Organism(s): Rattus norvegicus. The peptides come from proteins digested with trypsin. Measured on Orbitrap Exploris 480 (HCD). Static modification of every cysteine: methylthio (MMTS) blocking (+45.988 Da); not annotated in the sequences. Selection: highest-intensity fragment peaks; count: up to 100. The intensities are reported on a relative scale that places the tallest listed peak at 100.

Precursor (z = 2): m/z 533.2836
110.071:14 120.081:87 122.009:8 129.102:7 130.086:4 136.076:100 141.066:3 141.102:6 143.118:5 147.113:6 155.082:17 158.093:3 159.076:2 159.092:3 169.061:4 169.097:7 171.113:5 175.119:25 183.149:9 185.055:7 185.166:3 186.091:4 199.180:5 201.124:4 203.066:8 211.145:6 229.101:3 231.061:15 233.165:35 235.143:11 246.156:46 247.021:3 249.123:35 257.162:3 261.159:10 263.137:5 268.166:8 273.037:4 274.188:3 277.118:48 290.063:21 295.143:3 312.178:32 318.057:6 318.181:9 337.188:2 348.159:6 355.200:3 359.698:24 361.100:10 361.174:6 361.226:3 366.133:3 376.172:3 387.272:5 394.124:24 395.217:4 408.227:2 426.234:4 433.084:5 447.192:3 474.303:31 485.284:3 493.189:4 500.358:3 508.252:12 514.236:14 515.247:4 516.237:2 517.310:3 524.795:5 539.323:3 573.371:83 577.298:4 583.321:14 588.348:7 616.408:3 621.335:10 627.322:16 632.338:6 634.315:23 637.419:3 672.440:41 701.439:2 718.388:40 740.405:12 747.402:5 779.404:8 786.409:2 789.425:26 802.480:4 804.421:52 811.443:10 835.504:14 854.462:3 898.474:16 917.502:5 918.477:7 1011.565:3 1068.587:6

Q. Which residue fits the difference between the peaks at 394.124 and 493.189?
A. Gap 99.065: valine (V), residue mass 99.068.

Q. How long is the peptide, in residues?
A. Residue count: 9.

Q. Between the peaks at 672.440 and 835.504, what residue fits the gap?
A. It works out to 163.064, which fits tyrosine (Y) (residue mass 163.063).

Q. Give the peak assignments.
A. 175.119 y1 +R, 274.188 y2 +V, 387.272 y3 +L, 474.303 y4 +S, 573.371 y5 +V, 672.440 y6 +V, 835.504 y7 +Y, 231.061 b2 +DD, 394.124 b3 +Y, 493.189 b4 +V, 158.093 y1-NH3, 257.162 y2-NH3, 203.066 a2, 366.133 a3, 136.076 imm Y

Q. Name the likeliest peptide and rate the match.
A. DDYVVSLVR - 99%

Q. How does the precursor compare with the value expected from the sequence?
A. That is an error of +2.3 ppm, since the calculated m/z is 533.2824.

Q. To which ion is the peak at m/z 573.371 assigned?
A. Identity of m/z 573.371: y5 - the last 5 residues (VSLVR), charge 1+.